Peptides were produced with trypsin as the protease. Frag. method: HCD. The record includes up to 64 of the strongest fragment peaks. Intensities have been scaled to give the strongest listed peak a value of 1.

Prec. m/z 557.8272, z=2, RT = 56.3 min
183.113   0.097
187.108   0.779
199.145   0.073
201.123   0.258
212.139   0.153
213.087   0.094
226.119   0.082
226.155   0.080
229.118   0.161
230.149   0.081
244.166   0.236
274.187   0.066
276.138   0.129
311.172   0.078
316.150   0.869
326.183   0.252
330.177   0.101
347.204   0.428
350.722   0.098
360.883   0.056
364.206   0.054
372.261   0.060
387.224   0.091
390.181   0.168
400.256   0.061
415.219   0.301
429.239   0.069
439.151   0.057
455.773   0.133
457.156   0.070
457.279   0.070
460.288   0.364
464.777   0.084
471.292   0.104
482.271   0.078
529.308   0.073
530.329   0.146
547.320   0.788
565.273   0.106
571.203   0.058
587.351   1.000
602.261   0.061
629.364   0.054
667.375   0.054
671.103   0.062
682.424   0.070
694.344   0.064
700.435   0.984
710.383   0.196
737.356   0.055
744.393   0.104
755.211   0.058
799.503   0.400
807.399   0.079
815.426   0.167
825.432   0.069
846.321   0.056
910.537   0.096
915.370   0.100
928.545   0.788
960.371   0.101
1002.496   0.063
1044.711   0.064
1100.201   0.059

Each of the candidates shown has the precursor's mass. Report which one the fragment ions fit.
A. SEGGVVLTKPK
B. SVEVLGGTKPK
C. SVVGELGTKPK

Answer: B

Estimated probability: 0.99
Assigned peaks: 187.11 is b2 | 201.12 is int(VE-CO) | 212.14 is int(TK-H2O) | 226.16 is y2-H2O | 229.12 is int(VE) | 230.15 is int(TK) | 244.17 is y2 | 316.15 is b3 | 350.72 is y7++ | 372.26 is y3 | 387.22 is a4 | 400.26 is y8++ | 415.22 is b4 | 455.77 is y9-H2O++ | 464.78 is y9++ | 530.33 is y5 | 587.35 is y6 | 682.42 is y7-H2O | 700.44 is y7 | 799.50 is y8 | 910.54 is y9-H2O | 928.55 is y9
Probable co-eluting peptide: M(ox)KNPDEDNYSITAR (3+, m/z 557.25): 276.14 is b2 | 347.20 is y3 | 390.18 is b3 | 460.29 is y4 | 547.32 is y5 | 602.26 is b5 | 710.38 is y6 | 960.37 is b8